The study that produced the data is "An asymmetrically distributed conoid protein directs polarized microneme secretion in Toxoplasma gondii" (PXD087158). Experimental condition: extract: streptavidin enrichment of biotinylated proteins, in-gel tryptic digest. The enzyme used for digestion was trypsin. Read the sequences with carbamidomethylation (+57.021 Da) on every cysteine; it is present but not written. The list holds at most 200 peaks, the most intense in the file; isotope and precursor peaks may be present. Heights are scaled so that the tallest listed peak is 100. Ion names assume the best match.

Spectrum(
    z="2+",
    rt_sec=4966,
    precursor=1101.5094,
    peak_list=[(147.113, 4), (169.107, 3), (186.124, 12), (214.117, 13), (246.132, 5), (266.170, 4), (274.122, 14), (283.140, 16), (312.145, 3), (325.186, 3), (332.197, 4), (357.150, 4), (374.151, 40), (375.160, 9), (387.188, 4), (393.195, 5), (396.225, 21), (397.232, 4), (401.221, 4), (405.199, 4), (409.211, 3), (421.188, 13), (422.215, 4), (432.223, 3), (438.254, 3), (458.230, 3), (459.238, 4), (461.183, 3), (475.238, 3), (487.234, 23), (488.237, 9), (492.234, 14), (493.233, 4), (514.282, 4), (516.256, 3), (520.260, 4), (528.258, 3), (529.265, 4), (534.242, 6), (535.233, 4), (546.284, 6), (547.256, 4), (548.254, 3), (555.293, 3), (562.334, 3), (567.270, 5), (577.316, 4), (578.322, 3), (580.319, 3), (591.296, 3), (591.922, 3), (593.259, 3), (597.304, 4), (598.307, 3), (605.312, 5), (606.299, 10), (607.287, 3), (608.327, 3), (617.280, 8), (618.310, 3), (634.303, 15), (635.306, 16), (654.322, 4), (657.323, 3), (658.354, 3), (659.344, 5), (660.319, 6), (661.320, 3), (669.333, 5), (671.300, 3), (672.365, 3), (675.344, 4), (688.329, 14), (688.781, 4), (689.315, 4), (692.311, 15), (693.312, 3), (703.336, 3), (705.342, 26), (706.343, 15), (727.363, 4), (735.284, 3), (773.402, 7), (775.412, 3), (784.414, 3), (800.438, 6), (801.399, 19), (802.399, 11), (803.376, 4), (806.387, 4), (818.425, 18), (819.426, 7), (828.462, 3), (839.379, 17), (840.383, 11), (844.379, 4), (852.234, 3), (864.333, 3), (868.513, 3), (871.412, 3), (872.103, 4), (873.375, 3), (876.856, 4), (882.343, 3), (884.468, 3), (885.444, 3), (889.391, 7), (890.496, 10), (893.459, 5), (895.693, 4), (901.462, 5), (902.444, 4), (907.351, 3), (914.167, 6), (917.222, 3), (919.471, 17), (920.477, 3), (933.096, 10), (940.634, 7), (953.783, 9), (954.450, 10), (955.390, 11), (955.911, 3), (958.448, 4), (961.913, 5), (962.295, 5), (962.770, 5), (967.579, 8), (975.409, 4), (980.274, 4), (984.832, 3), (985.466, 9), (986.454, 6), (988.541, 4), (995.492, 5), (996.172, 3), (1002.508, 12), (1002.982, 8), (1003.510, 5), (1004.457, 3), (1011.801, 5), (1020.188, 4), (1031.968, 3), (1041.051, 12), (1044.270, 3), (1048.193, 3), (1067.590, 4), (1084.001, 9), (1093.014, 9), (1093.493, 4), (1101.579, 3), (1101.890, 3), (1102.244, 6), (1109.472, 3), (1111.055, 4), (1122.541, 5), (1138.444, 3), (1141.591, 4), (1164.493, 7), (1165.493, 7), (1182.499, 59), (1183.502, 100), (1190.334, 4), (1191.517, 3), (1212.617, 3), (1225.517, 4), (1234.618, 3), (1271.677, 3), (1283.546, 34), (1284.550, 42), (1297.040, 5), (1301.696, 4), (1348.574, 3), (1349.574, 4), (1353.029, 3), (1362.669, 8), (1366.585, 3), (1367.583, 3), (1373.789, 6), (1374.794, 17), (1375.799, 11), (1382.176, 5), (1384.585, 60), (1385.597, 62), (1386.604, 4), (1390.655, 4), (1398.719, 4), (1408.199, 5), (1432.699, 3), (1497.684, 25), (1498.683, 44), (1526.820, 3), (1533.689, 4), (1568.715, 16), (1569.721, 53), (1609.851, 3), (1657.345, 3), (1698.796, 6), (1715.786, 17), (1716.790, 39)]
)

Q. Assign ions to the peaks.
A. y1 +K at 147.113, y3 +EE at 405.199, y4 +E at 534.242, y6 +GT at 692.311, y7 +F at 839.379, y10 +PMD at 1182.499, y11 +T at 1283.546, y12 +T at 1384.585, y13 +L at 1497.684, y14 +A at 1568.715, y15 +F at 1715.786, b2 +NV at 214.117, b3 +C at 374.151, b4 +L at 487.234, b5 +F at 634.303, b6 +A at 705.342, b7 +L at 818.425, b8 +T at 919.471, y3-H2O at 387.188, y10-H2O at 1164.493, y12-H2O at 1366.585, b5-NH3 at 617.280, b7-NH3 at 801.399, b8-H2O at 901.462, b8-NH3 at 902.444, b9-H2O at 1002.508, a2 at 186.124, a4 at 459.238, int. LFA at 332.197, int. CLF at 421.188, int. VCLF at 520.260, b4 13C at 488.237, y6 13C at 693.312, b6 13C at 706.343, b7-NH3 13C at 802.399, b7 13C at 819.426, y7 13C at 840.383, b8 13C at 920.477, b9-H2O 13C at 1003.510, y10-H2O 13C at 1165.493, y11 13C at 1284.550, y12-H2O 13C at 1367.583, y12 13C at 1385.597, y12 13C2 at 1386.604, y13 13C at 1498.683

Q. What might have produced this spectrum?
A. {"NVCLFALTTPMDFGTEEEK": 0.99}

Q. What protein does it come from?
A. Acetyl-CoA carboxylase ACC1 (ACC1, S8FE00), residues 1416 to 1434.

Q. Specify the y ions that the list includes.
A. y1, y3, y4, y6, y7, y10, y11, y12, y13, y14 and y15.

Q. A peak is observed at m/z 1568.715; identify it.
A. You are looking at y14 at m/z 1568.715, which corresponds to the last 14 residues (ALTTPMDFGTEEEK), charge 1+.